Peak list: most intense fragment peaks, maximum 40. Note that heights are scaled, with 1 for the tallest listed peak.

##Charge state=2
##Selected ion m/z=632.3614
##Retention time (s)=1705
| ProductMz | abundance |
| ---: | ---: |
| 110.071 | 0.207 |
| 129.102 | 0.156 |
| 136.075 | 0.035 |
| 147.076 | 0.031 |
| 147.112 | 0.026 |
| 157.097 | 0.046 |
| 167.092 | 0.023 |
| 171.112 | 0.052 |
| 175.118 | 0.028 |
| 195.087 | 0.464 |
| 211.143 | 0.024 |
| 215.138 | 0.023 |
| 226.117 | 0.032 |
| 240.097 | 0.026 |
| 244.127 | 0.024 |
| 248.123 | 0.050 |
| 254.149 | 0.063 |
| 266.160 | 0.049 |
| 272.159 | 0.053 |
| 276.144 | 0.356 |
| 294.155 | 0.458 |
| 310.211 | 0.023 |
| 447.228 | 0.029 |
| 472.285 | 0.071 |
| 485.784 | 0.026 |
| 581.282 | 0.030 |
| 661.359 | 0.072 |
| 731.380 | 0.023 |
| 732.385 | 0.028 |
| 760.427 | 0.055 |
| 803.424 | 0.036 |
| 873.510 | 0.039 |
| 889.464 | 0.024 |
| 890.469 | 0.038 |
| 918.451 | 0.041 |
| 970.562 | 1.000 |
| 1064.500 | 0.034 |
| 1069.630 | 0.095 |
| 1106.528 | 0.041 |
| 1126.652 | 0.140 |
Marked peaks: [(110.071, "immonium H"), (129.102, "int GV-CO"), (157.097, "int GV"), (167.092, "a2"), (175.118, "y1"), (195.087, "b2"), (211.143, "int PL"), (215.138, "int TI"), (254.149, "int GVP"), (266.160, "a3"), (276.144, "b3-H2O"), (294.155, "b3"), (310.211, "int VPL"), (447.228, "y4"), (485.784, "y9^2"), (661.359, "y6"), (760.427, "y7"), (873.510, "y8"), (970.562, "y9"), (1069.630, "y10"), (1126.652, "y11")]
Proposed peptide: HGVPLVTISQGR, 0.99
Theoretical neutral mass: 1262.7095 Da | Explained intensity: 83% | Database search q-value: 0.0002 | Measured neutral mass: 1262.708 Da | Specificity: one end was not made by the enzyme | Residues the ladder does not order: T7-I8, S9-G11

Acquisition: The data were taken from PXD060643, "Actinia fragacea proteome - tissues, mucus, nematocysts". In terms of species, the sample is from Actinia fragacea. Recorded for this sample: extract: SDT buffer protein extract, trypsin digest. Proteins were digested with trypsin. MS/MS acquired on Q Exactive HF.